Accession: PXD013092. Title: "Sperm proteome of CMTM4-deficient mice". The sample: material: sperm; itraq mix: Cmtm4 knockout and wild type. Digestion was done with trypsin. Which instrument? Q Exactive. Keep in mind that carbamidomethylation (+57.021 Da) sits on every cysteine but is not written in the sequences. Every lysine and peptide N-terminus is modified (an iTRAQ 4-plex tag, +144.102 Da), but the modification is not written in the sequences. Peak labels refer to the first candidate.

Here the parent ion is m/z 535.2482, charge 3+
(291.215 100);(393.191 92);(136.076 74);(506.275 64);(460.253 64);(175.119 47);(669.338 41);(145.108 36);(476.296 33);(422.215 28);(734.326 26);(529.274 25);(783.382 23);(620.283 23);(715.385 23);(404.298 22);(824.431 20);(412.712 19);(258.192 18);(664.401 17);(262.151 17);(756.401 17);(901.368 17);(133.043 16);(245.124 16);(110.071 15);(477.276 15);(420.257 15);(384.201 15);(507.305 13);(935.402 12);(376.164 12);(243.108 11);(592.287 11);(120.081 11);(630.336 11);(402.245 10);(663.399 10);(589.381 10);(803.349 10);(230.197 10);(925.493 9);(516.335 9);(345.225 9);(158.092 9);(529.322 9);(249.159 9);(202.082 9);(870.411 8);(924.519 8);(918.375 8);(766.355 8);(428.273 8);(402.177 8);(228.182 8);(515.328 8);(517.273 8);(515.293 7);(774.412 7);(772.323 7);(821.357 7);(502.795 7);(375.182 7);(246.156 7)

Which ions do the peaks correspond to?
175.119 [y1 +R] | 262.151 [y2 +S] | 393.191 [y3 +M] | 506.275 [y4 +I] | 669.338 [y5 +Y] | 783.382 [y6 +N] | 870.411 [y7 +S] | 258.192 [b1 +L] | 345.225 [b2 +S] | 460.253 [b3 +D] | 620.283 [b4 +C] | 734.326 [b5 +N] | 821.357 [b6 +S] | 935.402 [b7 +N] | 158.092 [y1-NH3] | 245.124 [y2-NH3] | 375.182 [y3-H2O] | 376.164 [y3-NH3] | 766.355 [y6-NH3] | 803.349 [b6-H2O] | 918.375 [b7-NH3] | 230.197 [a1] | 592.287 [a4] | 202.082 [int. NS] | 133.043 [immonium C(cam)] | 136.076 [immonium Y] | 145.108 [whole tag]

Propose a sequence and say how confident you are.
LSDCNSNYIMSR (secure)

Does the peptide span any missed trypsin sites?
Zero.

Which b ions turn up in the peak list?
b1, b2, b3, b4, b5, b6 and b7.

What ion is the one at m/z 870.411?
Assignment for m/z 870.411: y7, i.e. the last 7 residues (SNYIMSR), charge 1+.